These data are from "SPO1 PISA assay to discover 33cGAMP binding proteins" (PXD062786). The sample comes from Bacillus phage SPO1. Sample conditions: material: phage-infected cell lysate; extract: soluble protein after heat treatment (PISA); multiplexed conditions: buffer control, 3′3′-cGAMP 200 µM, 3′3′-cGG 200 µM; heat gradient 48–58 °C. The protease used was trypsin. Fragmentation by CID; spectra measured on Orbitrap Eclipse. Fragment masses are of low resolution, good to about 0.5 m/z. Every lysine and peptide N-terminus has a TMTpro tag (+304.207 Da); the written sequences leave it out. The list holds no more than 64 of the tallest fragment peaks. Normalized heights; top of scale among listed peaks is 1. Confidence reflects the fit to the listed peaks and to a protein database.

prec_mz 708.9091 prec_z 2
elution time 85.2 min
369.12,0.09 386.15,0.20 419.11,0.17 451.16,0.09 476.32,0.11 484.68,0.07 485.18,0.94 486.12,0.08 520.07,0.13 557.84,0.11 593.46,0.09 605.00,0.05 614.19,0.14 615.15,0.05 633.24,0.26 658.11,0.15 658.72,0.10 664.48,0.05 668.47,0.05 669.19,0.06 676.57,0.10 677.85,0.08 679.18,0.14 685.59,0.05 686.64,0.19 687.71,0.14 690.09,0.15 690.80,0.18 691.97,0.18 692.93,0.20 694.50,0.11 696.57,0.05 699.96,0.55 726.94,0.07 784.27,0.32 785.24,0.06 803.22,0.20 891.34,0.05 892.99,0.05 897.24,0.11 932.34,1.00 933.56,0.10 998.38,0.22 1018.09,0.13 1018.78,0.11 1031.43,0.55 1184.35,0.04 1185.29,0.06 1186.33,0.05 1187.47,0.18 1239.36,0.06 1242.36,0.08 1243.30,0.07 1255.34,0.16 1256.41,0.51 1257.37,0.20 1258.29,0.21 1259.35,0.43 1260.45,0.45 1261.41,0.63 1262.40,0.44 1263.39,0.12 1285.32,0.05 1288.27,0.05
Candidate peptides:
- NTIGIEVPNR (99%)
Modifications: only the fixed ones
Elemental formula: C55[13C]7H106N16[15N]2O19
Theoretical neutral mass: 1415.8057 Da
Bond coverage: 6 of 9
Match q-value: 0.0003
Observed mass: 1415.804 Da
Peak labels:
m/z 369.12: y3-NH3
m/z 386.15: y3
m/z 419.11: b1
m/z 485.18: y4
m/z 486.12: y4 M+1
m/z 520.07: b2
m/z 614.19: y5
m/z 633.24: b3
m/z 699.96: parent-H2O++
m/z 784.27: y7
m/z 803.22: b5
m/z 897.24: y8
m/z 932.34: b6
m/z 998.38: y9
m/z 1031.43: b7